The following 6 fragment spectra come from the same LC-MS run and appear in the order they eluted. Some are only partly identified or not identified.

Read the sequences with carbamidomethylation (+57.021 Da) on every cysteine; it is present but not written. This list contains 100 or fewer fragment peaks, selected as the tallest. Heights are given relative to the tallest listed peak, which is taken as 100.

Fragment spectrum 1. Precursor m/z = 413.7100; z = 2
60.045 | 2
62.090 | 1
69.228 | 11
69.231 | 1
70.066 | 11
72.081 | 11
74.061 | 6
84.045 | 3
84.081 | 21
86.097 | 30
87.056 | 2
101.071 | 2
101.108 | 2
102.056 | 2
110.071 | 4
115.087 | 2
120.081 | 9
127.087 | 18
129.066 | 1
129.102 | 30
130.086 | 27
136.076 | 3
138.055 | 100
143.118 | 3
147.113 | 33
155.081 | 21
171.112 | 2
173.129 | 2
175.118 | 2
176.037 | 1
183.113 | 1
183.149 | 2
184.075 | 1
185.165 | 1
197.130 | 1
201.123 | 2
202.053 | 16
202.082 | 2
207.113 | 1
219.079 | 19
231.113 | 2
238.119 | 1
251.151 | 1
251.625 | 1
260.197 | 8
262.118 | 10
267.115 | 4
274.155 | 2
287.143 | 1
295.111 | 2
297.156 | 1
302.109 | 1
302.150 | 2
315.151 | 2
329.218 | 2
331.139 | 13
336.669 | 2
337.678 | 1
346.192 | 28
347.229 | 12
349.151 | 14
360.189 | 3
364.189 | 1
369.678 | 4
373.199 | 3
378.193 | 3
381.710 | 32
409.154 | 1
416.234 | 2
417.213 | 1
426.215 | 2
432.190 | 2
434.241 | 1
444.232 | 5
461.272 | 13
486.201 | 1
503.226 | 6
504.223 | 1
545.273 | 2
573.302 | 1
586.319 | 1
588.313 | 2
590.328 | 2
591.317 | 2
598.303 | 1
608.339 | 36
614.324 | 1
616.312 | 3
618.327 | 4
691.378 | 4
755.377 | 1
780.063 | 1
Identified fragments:
  608.339 y5
  147.113 y1
  381.710 p-CH4SO++
  86.097 L/I immonium
  129.102 y1-H2O
  346.192 y6-CH4SO++
  130.086 y1-NH3
  155.081 b2-CH4SO
  84.081 K-NH3 immonium
  219.079 b2
  349.151 int(FNS)
  461.272 y4
  331.139 int(FNS-H2O)
  347.229 y3
  120.081 F immonium
  260.197 y2
  503.226 b5-CH4SO
  369.678 y6-NH3++
  691.378 y6-CH4SO
  378.193 y6++
  616.312 b6-CH4SO
  590.328 y5-H2O
  302.150 b3-CH4SO
  591.317 y5-NH3
  329.218 y3-H2O
  101.108 K immonium
  87.056 N immonium
  60.045 S immonium
  409.154 int(M[+15.9949]FN)
  755.377 y6
Top candidate: AM[+15.9949]FNSLK (confidence 99%)
Mods: oxidation on M2
Monoisotopic mass: 825.4055 Da
Species: Danio rerio

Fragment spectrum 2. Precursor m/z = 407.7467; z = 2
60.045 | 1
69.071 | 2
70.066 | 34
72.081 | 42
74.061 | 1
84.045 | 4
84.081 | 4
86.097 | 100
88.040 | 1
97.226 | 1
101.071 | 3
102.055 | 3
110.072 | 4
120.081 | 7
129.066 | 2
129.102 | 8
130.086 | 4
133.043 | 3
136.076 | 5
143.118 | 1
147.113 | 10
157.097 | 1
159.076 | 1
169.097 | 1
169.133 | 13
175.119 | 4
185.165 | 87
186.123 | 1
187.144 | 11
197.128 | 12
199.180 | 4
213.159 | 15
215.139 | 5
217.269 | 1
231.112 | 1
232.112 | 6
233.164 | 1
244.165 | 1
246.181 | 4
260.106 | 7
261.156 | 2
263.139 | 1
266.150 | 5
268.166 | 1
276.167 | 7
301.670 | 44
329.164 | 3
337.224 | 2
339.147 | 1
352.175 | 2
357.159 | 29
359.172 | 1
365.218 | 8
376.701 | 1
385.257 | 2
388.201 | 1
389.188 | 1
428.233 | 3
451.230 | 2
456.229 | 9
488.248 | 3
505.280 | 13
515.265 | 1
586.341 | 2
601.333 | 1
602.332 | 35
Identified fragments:
  86.097 L/I immonium
  185.165 a2
  301.670 y5++
  72.081 V immonium
  602.332 y5
  70.066 P immonium
  357.159 int(PVC)
  213.159 b2
  169.133 int(PV-CO)
  505.280 y4
  197.128 int(PV)
  147.113 y1
  456.229 int(PVCV)
  129.102 y1-H2O
  260.106 int(VC)
  232.112 int(VC-CO)
  84.081 K-NH3 immonium
  130.086 y1-NH3
  246.181 y2
  133.043 C(cam) immonium
  388.201 y3-H2O
  389.188 y3-NH3
  359.172 int(VCV)
Top candidate: VIPVCVK (confidence 75%)

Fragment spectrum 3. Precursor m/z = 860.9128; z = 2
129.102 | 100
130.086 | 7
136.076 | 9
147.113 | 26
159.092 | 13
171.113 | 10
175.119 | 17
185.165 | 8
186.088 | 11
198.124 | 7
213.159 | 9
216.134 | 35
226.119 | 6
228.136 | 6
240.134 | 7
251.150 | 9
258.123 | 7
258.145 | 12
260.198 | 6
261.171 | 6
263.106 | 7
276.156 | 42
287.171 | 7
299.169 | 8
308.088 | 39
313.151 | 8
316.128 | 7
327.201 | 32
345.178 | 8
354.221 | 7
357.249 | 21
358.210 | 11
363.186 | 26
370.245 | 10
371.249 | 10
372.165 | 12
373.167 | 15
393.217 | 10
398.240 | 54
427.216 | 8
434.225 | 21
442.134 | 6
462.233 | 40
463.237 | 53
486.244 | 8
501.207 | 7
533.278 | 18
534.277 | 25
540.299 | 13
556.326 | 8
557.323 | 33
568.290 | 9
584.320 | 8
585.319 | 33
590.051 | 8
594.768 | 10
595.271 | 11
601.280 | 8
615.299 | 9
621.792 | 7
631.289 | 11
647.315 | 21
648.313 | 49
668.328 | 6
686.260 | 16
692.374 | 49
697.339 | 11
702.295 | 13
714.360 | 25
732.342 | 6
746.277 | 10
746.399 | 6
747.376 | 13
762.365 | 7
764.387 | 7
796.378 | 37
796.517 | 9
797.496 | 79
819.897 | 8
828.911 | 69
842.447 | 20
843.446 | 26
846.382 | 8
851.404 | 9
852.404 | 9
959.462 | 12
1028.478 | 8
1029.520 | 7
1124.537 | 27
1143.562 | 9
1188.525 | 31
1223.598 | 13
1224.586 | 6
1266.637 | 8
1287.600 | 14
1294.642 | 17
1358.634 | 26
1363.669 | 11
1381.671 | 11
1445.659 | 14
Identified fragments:
  828.911 p-CH4SO++
  648.313 y6
  276.156 y2
  1188.525 b10
  1124.537 b10-CH4SO
  363.186 y3
  1358.634 b12
  434.225 y4
  1294.642 b12-CH4SO
  373.167 y7-NH3++
  1287.600 b11
  1445.659 b13
  1223.598 b11-CH4SO
  959.462 b8
  258.145 y2-H2O
  1381.671 b13-CH4SO
  595.271 b10++ M+1
  631.289 y6-NH3
  594.768 b10++
  852.404 p-NH3++
  846.382 b7
  486.244 y9-H2O++
  345.178 y3-H2O
  762.365 y7
  732.342 b6
Top candidate: AREEVM[+15.9949]NLNDVASKE (confidence 99%)
Mods: oxidation on M6
Monoisotopic mass: 1719.8098 Da
Species: Danio rerio

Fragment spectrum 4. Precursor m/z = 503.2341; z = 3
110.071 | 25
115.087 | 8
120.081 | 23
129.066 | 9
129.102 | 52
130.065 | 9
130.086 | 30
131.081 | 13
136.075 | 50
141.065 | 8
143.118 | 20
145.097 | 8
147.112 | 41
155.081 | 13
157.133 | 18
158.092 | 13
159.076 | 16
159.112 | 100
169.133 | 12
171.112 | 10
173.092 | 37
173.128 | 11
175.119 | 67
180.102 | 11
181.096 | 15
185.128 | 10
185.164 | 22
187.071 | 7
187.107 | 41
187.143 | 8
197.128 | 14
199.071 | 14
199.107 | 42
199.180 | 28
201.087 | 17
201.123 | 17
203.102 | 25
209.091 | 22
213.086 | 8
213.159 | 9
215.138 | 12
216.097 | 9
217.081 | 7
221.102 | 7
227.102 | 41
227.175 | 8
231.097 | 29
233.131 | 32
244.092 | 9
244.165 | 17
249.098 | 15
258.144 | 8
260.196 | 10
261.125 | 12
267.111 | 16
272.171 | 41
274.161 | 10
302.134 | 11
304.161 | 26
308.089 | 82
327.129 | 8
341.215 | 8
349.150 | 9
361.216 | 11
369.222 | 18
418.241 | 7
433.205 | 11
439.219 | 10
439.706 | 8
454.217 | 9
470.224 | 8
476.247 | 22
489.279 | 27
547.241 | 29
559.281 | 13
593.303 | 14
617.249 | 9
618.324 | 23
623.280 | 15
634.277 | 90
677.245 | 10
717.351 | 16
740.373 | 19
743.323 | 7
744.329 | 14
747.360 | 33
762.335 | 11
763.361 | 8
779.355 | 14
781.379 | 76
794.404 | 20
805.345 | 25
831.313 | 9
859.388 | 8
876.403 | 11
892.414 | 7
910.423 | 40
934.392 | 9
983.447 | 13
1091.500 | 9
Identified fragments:
  159.112 a2
  634.277 y5
  175.119 y1
  187.107 b2
  747.360 y6
  547.241 y4
  304.161 y2
  158.092 y1-NH3
  433.205 y3
  302.134 int(TEA)
  876.403 y7
  1091.500 y10
  617.249 y5-NH3
  216.097 int(AGS)
  470.224 b5-H2O
  743.323 b8-H2O
Top candidate: SVTEAGSELSNEER (confidence 99%)
Mods: none
Monoisotopic mass: 1506.6798 Da
Species: Danio rerio

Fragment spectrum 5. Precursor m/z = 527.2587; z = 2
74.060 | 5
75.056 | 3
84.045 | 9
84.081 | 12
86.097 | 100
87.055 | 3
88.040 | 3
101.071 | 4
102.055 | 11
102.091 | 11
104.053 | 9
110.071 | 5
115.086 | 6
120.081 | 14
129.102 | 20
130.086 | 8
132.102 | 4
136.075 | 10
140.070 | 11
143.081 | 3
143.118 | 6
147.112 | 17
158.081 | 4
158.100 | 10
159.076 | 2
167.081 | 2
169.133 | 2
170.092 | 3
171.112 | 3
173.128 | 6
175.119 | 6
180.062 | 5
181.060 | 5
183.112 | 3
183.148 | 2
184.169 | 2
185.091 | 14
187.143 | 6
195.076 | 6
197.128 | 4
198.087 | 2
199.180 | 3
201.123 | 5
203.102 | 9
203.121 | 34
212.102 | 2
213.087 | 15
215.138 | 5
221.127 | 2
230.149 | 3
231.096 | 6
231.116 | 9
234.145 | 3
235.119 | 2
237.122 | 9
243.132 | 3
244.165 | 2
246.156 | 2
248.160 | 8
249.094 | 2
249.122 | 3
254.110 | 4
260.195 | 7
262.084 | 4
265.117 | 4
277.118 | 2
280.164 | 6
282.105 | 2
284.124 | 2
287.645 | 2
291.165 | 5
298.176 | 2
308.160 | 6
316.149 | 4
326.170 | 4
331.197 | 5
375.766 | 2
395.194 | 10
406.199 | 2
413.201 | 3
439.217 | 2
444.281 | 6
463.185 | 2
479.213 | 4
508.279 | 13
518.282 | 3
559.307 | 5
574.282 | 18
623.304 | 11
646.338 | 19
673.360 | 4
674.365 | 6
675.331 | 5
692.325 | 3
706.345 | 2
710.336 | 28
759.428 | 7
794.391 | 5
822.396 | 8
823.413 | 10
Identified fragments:
  86.097 L/I immonium
  710.336 y6
  129.102 y1-H2O
  646.338 y6-CH4SO
  147.112 y1
  213.087 b2-H2O
  508.279 y4
  84.081 K-NH3 immonium
  623.304 y5
  102.055 a1
  823.413 y7
  395.194 y3
  84.045 E-H2O immonium
  104.053 M immonium
  203.102 a2
  130.086 y1-NH3
  248.160 y2
  231.096 b2
  444.281 y4-CH4SO
  559.307 y5-CH4SO
  74.060 T immonium
  331.197 y3-CH4SO
  326.170 b3-H2O
  316.149 int(LSD)
  230.149 y2-H2O
  692.325 y6-H2O
  88.040 D immonium
  413.201 b4-H2O
  463.185 int(SDLM[+15.9949])
Top candidate: ETLSDLM[+15.9949]TK (confidence 99%)
Mods: oxidation on M7
Monoisotopic mass: 1052.5060 Da
Species: Danio rerio

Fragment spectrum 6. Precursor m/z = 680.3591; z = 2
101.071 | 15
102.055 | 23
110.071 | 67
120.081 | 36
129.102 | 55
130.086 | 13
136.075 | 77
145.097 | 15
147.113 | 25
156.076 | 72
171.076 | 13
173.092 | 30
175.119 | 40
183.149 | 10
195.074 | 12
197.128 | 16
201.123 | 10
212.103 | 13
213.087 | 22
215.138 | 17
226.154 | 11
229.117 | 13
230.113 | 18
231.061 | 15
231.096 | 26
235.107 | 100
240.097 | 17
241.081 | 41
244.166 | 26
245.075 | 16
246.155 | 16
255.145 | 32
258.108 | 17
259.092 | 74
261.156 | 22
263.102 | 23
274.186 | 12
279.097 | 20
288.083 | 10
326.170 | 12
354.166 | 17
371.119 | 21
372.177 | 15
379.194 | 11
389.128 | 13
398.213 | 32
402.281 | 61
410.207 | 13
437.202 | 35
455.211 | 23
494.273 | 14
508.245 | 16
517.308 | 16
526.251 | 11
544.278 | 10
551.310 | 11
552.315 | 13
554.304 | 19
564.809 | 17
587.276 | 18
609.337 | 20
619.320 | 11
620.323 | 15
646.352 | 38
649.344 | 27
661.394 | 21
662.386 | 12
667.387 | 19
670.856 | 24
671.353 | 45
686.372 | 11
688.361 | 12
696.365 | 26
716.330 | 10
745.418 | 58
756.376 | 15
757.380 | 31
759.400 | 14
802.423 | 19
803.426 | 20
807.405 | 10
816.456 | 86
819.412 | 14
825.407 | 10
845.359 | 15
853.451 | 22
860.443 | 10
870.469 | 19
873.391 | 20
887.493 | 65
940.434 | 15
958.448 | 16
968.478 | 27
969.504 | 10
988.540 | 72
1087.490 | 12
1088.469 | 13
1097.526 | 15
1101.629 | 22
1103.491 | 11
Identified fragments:
  816.456 y7
  259.092 b2
  988.540 y9
  887.493 y8
  402.281 y3
  745.418 y6
  129.102 y1-H2O
  671.353 p-H2O++
  241.081 b2-H2O
  646.352 y5
  231.096 a2
  147.113 y1
  102.055 a1
  455.211 b4-H2O
  1101.629 y10
  870.469 y8-NH3
  354.166 b3-H2O
  517.308 y4
  372.177 b3
  130.086 y1-NH3
  551.310 y10++
  526.251 b5-H2O
Top candidate: EELTAAVEDVRK (confidence 99%)
Mods: none
Monoisotopic mass: 1358.7042 Da
Species: Danio rerio

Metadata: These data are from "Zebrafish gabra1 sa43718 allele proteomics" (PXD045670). organism=Danio rerio. Conditions of this sample: material: whole brain homogenate. Enzyme used for proteolysis: trypsin. The data come from Q Exactive.